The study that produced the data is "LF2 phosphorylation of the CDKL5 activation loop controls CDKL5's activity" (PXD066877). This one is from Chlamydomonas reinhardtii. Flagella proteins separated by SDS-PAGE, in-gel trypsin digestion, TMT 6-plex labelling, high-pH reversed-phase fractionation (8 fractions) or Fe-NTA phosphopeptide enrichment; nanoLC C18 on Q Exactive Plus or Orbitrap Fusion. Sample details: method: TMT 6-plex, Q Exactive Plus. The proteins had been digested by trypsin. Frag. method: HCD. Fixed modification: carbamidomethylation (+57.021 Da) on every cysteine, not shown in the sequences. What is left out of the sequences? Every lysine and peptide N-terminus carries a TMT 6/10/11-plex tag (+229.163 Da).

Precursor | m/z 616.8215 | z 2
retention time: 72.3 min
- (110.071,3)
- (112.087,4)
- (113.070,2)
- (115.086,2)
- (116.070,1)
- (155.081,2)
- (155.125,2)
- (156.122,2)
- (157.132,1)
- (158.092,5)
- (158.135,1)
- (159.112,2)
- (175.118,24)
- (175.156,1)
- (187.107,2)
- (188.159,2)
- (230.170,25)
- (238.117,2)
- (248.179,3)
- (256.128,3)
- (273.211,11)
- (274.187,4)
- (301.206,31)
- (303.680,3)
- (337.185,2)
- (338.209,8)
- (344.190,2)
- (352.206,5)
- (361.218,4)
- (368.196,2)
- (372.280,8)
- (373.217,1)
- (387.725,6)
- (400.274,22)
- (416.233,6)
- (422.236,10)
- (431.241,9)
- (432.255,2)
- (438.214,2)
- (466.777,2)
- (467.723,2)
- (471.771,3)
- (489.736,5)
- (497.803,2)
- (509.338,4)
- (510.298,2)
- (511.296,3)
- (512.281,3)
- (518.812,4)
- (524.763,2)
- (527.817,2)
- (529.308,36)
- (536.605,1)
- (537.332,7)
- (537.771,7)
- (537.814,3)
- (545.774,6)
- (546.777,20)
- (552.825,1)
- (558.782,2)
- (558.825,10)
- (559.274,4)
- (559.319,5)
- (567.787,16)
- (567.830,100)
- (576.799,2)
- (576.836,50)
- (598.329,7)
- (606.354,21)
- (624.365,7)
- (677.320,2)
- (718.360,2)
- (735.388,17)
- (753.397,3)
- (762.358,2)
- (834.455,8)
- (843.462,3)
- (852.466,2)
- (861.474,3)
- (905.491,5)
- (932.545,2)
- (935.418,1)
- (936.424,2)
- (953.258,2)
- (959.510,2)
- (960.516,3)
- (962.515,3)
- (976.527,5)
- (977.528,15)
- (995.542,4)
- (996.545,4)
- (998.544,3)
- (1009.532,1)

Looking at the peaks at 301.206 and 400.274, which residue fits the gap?
A residue mass of 99.068, that of valine (V), matches the observed gap of 99.068.

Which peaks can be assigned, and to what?
y1 +R (175.12), y2 +V (274.19), y3 +S (361.22), y4 +A (432.26), y5 +P (529.31), b1 +A (301.21), b2 +V (400.27), b3 +H (537.33), y1-NH3 (158.09), y3-NH3 (344.19), y5-H2O (511.30), y5-NH3 (512.28), y6-H3PO4 (598.33), y7-H3PO4 (735.39), y7-H3PO4^2 (368.20), y8-H3PO4 (834.46), b4-H3PO4 (606.35), b4-H3PO4^2 (303.68), b5-H3PO4^2 (352.21), b6-H3PO4^2 (387.73), b7-H3PO4 (861.47), b7-H3PO4^2 (431.24), a1 (273.21), a2 (372.28), a3 (509.34), parent-H3PO4^2 (567.83), int(SV-CO) (159.11), int(SV) (187.11), int(PAS-H2O) (238.12), int(PAS) (256.13), imm. H (110.07), imm. R-NH3 (112.09), whole tag (230.17)

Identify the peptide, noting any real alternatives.
#1 AVHS[+79.9663]PASVR, probability 99%